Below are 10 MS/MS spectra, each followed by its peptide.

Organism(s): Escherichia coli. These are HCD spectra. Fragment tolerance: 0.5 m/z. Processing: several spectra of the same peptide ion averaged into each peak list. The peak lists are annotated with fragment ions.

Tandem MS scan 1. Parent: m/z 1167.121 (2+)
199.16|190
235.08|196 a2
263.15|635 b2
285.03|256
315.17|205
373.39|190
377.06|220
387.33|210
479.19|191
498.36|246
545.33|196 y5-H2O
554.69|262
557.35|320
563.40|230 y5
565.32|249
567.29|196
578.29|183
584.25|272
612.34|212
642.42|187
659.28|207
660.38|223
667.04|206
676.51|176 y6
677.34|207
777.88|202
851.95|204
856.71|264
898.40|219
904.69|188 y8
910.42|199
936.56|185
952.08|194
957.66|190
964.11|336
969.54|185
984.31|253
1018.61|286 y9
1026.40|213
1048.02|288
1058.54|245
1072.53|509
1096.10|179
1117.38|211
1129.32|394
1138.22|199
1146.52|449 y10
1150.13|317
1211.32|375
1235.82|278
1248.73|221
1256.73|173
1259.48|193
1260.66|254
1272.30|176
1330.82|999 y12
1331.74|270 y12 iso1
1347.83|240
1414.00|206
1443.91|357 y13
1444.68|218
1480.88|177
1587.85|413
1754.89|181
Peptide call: YVITNGNQLAIQNDLLESLSK
Assignment confidence: fairly confident, 90%
Molecular formula: C102H169N27O35 | Intensity explained: 24%

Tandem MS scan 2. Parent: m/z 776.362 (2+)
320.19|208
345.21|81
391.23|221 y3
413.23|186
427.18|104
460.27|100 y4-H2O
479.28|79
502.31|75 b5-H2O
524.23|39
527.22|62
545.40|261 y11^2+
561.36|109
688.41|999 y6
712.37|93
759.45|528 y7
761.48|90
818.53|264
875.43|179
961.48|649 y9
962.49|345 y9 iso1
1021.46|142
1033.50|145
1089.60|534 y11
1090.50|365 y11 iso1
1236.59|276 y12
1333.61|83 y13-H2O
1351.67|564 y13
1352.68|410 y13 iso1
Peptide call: TVDFGASDAPLSDEK
Assignment confidence: confident, 99%
Molecular formula: C66H102N16O27 | Intensity explained: 75%

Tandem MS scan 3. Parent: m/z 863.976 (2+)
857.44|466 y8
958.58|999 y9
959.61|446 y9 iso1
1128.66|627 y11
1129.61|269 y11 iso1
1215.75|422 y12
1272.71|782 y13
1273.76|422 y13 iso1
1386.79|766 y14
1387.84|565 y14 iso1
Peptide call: VQLNGSGLTVQASPLSR
Assignment confidence: fairly confident, 90%
Molecular formula: C73H127N23O25 | Intensity explained: 100%

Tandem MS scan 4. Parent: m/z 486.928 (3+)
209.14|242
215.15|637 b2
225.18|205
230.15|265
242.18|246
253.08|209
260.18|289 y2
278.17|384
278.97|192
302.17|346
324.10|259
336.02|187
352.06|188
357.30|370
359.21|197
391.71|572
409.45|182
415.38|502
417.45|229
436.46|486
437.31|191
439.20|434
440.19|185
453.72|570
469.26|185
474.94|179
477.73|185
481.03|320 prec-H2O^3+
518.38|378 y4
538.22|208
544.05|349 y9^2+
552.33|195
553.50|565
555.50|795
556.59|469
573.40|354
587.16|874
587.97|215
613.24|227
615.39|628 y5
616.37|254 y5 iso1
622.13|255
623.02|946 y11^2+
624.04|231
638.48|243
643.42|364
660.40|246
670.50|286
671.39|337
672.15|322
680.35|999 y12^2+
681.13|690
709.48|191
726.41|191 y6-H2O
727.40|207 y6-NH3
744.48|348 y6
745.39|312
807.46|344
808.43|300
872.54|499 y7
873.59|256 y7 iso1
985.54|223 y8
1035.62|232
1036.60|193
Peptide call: VN(+0.98)ASTLKEPEEIK
Assignment confidence: confident, 99%
Molecular formula: C63H107N15O24 | Intensity explained: 29%

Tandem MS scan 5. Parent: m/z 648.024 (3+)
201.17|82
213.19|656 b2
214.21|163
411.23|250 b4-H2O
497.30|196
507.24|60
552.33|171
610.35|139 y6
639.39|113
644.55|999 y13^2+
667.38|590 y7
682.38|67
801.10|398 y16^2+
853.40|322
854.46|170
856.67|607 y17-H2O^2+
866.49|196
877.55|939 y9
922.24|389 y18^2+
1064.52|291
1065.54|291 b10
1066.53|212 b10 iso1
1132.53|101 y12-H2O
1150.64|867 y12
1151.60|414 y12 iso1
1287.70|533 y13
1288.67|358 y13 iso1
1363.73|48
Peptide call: VIESLIHSGEPLGL(+6.02)EAGSK
Assignment confidence: fairly confident, 90%
Molecular formula: C79[13C]6H142N22O29 | Intensity explained: 80%

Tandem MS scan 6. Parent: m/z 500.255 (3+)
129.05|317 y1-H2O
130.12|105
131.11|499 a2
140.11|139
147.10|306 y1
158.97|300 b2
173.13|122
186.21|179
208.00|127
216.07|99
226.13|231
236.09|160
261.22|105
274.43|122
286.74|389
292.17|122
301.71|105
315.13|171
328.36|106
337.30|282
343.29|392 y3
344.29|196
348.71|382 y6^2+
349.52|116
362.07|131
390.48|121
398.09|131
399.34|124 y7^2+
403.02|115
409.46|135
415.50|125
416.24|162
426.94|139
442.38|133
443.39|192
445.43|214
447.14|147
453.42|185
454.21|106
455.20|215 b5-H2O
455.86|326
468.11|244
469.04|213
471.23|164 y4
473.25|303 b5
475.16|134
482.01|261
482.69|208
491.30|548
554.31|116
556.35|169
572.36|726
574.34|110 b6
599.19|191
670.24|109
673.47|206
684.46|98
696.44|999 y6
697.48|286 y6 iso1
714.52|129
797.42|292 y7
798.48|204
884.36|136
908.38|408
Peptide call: SANAETQTPQQPVK
Assignment confidence: confident, 99%
Molecular formula: C62H103N19O24 | Intensity explained: 33%

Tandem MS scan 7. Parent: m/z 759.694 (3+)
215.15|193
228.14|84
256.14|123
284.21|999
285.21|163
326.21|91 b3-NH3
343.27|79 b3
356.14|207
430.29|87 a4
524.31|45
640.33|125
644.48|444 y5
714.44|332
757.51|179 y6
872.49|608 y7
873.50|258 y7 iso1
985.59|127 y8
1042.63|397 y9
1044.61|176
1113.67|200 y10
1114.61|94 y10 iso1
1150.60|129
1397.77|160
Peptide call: VNEDEMYPGEAGIDIYNL(+6.02)TK
Assignment confidence: fairly confident, 90%
Molecular formula: C93[13C]6H151N23O36S | Intensity explained: 48%

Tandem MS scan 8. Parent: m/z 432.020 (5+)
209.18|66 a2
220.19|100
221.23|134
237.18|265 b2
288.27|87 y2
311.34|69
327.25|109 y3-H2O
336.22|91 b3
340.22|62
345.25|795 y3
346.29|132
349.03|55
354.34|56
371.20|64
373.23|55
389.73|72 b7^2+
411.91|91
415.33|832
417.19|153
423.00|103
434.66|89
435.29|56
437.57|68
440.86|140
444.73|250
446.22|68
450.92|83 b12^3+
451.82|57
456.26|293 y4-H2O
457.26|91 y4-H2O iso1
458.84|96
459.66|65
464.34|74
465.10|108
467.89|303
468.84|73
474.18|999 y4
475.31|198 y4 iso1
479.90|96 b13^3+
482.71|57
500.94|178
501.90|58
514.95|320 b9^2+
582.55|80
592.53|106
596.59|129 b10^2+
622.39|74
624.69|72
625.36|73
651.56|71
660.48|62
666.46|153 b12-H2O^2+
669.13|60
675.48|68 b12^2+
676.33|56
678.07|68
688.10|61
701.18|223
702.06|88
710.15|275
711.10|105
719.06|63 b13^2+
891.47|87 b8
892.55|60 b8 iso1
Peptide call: VHVM(+15.99)SHALHYGTSVFEGIR
Assignment confidence: confident, 99%
Molecular formula: C96H146N28O27S | Intensity explained: 45%

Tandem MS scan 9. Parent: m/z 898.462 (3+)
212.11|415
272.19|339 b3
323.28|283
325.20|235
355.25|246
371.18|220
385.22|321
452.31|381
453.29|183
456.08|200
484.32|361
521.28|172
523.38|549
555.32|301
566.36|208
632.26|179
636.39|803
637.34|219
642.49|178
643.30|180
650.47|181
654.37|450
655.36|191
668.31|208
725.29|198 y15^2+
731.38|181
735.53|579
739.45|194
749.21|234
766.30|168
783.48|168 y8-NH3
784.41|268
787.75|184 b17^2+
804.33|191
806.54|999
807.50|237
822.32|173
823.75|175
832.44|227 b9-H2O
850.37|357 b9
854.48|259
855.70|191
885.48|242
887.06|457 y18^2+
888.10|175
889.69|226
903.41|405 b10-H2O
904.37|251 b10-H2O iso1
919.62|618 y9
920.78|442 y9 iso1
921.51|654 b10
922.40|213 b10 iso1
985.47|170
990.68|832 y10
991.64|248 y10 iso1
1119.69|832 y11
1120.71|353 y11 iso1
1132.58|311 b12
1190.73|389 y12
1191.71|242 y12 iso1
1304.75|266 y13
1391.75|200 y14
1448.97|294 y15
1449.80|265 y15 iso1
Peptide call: TAVGDEGGYAPNLGSNAEAL(+6.02)AVIAEAVK
Assignment confidence: fairly confident, 90%
Molecular formula: C110[13C]6H187N31O42 | Intensity explained: 44%

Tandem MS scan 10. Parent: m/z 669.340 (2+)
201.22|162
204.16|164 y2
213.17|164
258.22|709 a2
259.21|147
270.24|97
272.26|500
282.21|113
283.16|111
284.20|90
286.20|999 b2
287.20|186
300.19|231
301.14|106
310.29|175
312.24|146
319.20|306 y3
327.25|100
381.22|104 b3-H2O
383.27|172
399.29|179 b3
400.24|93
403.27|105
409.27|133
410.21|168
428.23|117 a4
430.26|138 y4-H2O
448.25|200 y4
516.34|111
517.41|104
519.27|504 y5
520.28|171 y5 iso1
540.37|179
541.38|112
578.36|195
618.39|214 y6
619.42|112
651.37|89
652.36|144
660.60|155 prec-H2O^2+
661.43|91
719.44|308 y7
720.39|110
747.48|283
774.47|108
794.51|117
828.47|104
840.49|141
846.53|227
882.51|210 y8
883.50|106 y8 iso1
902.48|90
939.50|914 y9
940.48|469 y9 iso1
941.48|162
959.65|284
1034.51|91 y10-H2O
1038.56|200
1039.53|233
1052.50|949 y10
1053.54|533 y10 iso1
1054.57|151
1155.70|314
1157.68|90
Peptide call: VWLGYTVAEN(+0.98)GK
Assignment confidence: confident, 99%
Molecular formula: C62H92N14O19 | Intensity explained: 53%